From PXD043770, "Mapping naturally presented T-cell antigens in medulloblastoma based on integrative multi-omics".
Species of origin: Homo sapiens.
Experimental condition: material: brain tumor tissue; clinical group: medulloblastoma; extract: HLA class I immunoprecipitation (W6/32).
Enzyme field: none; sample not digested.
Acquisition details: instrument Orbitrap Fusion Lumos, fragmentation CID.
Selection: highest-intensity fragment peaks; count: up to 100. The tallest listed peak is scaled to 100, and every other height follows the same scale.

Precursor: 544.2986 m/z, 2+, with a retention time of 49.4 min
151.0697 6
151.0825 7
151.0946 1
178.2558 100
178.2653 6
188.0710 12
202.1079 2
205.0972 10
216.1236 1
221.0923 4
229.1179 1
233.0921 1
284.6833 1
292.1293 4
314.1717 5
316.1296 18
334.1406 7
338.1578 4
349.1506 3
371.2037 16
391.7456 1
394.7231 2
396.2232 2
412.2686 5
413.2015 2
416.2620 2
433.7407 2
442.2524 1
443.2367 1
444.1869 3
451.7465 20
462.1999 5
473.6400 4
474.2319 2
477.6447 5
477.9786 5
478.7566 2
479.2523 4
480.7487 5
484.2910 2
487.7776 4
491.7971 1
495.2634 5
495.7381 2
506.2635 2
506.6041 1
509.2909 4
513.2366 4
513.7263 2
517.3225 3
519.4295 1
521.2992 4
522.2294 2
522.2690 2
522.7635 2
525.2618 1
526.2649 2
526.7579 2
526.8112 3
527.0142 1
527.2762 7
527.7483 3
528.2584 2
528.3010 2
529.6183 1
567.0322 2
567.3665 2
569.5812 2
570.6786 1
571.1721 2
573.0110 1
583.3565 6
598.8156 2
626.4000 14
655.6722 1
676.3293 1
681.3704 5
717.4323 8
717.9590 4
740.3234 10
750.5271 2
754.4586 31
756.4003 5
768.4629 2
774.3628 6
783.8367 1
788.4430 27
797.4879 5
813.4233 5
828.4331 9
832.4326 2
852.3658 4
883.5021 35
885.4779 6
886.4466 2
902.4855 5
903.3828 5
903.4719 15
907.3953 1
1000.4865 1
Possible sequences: {"AIARTLQEW": "99%"}
Precursor mass error: +0.4 ppm; Matched intensity: 26%; Bonds covered: 6 of 8; Protein: COP9 signalosome complex subunit 7a (COPS7A, Q9UBW8); Protein's organism: Homo sapiens; Measured neutral mass: 1086.583 Da
Fragment assignments: 205.10 -> y1 | 334.14 -> y2 | 462.20 -> y3 | 676.33 -> y5 | 832.43 -> y6 | 903.47 -> y7 | 412.27 -> b4 | 626.40 -> b6 | 754.46 -> b7 | 883.50 -> b8 | 442.25 -> b8^2+ | 316.13 -> y2-H2O | 444.19 -> y3-H2O | 886.45 -> y7-NH3 | 443.24 -> y7-H2O^2+ | 433.74 -> b8-NH3^2+